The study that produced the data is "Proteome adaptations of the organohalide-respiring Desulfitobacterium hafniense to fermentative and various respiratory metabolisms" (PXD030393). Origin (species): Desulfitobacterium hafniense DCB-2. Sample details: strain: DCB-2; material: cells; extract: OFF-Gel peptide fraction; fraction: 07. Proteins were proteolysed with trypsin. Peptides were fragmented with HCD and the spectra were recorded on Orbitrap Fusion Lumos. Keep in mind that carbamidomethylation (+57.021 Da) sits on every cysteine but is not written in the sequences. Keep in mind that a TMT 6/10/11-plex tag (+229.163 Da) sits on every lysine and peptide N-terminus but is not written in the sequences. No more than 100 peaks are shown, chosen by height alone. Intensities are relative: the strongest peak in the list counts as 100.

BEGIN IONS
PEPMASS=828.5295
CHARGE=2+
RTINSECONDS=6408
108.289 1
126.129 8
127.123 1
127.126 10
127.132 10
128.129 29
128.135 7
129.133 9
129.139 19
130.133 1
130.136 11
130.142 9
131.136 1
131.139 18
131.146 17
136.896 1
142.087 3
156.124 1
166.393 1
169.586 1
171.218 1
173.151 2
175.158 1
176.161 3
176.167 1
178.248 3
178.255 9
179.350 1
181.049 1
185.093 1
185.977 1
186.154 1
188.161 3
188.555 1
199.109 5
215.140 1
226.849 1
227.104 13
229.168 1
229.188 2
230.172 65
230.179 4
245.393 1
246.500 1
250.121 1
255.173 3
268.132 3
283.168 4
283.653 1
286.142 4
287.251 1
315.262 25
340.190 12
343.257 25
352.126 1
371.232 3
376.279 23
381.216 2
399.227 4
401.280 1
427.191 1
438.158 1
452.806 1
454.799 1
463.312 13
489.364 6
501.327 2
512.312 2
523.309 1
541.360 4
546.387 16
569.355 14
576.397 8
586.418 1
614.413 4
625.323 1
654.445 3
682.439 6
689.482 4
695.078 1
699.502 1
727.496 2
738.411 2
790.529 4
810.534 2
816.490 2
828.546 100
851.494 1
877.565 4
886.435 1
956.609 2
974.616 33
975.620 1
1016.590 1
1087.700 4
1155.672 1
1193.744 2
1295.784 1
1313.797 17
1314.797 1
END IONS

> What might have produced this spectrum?
IPEIPSTLISK
Estimated confidence: secure

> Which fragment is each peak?
126.13 tag reporter | 127.12 tag reporter | 127.13 tag reporter | 127.13 tag reporter | 128.13 tag reporter | 128.14 tag reporter | 129.13 tag reporter | 129.14 tag reporter | 130.13 tag reporter | 130.14 tag reporter | 130.14 tag reporter | 131.14 tag reporter | 131.14 tag reporter | 131.15 tag reporter | 185.09 PS internal | 199.11 PE-CO internal | 215.14 TL internal | 227.10 PE internal | 230.17 intact tag | 268.13 PST-H2O internal | 286.14 PST internal | 315.26 a1 | 340.19 PEI internal | 343.26 b1 | 376.28 y1 | 399.23 IPST internal | 463.31 y2 | 512.31 PSTLI internal | 541.36 a3 | 569.36 b3 | 576.40 y3 | 625.32 PEIPST internal | 654.45 a4 | 682.44 b4 | 689.48 y4 | 790.53 y5 | 877.57 y6 | 956.61 y7-H2O | 974.62 y7 | 975.62 y7 isotope | 1087.70 y8 | 1193.74 b9 | 1295.78 y10-H2O | 1313.80 y10 | 1314.80 y10 isotope